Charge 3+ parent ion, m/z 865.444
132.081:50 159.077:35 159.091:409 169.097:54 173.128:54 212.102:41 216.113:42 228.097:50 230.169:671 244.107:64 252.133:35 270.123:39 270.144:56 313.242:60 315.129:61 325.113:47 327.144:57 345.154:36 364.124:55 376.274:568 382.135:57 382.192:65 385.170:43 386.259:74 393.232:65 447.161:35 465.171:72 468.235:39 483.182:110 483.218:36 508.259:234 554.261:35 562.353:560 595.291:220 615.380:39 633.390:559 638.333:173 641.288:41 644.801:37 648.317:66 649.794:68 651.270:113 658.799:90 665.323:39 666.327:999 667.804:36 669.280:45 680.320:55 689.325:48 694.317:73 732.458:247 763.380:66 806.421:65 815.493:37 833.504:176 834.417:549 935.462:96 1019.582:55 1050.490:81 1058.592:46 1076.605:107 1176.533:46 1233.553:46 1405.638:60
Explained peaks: [(376.274, "y1 +K(+229.16)"), (562.353, "y2 +W"), (633.390, "y3 +A"), (732.458, "y4 +V"), (833.504, "y5 +T"), (1019.582, "y6 +W"), (1076.605, "y7 +G"), (393.232, "b1 +(+229.16)-Y"), (508.259, "b2 +D"), (595.291, "b3 +S"), (666.327, "b4 +A"), (763.380, "b5 +P"), (834.417, "b6 +A"), (935.462, "b7 +T"), (1050.490, "b8 +D"), (1176.533, "b10 +GS(-18.01)"), (1233.553, "b11 +G"), (1405.638, "b13 +TA"), (615.380, "y3-H2O"), (815.493, "y5-H2O"), (1058.592, "y7-H2O"), (648.317, "b4-H2O"), (638.333, "a4"), (806.421, "a6"), (159.077, "internal SA"), (169.097, "internal AP"), (216.113, "internal GW-CO"), (228.097, "internal S(-18.01)GT"), (244.107, "internal GW"), (252.133, "internal PAT-H2O"), (270.144, "internal PAT"), (327.144, "internal GWT-H2O"), (345.154, "internal GWT"), (385.170, "internal PATD"), (159.091, "Imm-W"), (230.169, "cleaved tag")]
Likeliest peptide: (+229.16)-YDSAPATDGS(-18.01)GTALGWTVAWK(+229.16)
Confidence: fair, 75%
Lower-ranked matches: (+229.16)-YDSAPATDGSGT(-18.01)ALGWTVAWK(+229.16) (speculative, 15%)
Source protein: Streptavidin (P22629)
Location: 84-104
Taxon: Streptomyces avidinii

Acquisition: Organism: Mus musculus. Protease: trypsin. The measurements used Q Exactive Plus as the mass spectrometer and HCD for fragmentation.